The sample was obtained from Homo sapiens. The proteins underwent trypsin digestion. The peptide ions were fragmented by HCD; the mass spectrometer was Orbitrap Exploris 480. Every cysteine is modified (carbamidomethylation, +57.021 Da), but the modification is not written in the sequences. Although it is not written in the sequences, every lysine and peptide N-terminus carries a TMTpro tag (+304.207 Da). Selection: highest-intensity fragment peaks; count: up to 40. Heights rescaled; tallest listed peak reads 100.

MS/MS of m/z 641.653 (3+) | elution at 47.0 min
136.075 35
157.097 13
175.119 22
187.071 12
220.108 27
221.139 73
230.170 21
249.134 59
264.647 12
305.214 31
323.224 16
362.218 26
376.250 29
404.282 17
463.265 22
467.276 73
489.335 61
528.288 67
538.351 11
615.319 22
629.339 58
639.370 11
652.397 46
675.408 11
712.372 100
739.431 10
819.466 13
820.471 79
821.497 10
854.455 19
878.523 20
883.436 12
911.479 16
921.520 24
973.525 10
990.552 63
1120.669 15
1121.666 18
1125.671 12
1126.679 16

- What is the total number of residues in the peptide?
  16 residues.

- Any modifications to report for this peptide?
  Nope.

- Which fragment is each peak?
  {"y1+": 175.119, "y5+": 528.288, "y5++": 264.647, "y6+": 615.319, "y7+": 712.372, "y9+": 883.436, "b1+": 376.250, "b2+": 489.335, "b3+": 652.397, "b4+": 739.431, "b5+": 854.455, "b6+": 911.479, "immonium Y": 136.075, "cleaved tag": 305.214}

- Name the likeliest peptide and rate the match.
  ALYSDGEGNPSPAQGR (99%)

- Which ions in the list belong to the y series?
  y1, y5, y6, y7 and y9.

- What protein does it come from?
  Collagen alpha-1(XII) chain (COL12A1, Q99715), residues 2006 to 2021.

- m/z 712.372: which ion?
  The signal at m/z 712.372 corresponds to y7+, namely the last 7 residues (PSPAQGR), charge 1+.